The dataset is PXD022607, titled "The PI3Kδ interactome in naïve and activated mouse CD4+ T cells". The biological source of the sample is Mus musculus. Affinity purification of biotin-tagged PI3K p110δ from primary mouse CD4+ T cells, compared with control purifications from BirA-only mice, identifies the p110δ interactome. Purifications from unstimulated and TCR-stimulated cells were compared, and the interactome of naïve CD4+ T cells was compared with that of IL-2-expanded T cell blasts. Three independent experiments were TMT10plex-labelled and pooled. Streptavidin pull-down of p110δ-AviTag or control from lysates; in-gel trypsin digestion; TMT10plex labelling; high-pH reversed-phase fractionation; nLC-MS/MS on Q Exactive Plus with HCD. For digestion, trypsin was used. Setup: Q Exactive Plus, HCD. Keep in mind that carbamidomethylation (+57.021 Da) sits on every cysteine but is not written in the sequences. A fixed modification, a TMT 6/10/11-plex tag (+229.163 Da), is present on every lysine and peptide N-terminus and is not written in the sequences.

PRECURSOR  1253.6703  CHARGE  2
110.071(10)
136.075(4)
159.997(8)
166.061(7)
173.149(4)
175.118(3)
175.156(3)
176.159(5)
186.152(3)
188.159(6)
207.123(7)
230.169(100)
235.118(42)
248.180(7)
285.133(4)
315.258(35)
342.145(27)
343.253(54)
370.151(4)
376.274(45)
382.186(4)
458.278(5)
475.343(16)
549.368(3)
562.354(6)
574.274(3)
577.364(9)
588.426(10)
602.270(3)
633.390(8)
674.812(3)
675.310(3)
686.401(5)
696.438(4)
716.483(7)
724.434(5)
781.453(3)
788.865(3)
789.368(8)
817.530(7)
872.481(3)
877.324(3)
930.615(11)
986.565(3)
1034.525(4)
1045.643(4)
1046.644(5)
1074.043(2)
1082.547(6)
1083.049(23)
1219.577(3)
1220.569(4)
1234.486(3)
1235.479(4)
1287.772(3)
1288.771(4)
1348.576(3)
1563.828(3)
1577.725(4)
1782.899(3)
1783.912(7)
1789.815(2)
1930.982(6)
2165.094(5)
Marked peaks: 376.274 [y1], 475.343 [y2], 588.426 [y3], 716.483 [y4], 817.530 [y5], 930.615 [y6], 1045.643 [y7], 1287.772 [y9], 1782.899 [y13], 1082.547 [y16(2+)], 343.253 [b1], 577.364 [b3], 724.434 [b4], 781.453 [b5], 1219.577 [b8], 674.812 [b9(2+)], 788.865 [b11(2+)], 1074.043 [y16-NH3(2+)], 315.258 [a1], 549.368 [a3], 696.438 [a4], 207.123 [PH-CO internal], 235.118 [PH internal], 285.133 [HF internal], 382.186 [PHF internal], 602.270 [PHFGY internal], 110.071 [imm H], 136.075 [imm Y], 230.169 [cleaved tag], 675.310 [b9(2+)+i], 1046.644 [y7+i], 1288.771 [y9+i]
Proposed peptide: IPHFGYCDEIDLTQLVK, probability 99%
Chemical formula: C109[13C]8H182N24[15N]2O32S
Calculated mass: 2505.3343 Da
Precursor error: -3.3 ppm
Precursor neutral mass: 2505.326 Da
Order taken from the database: P2-H3, Y6-D8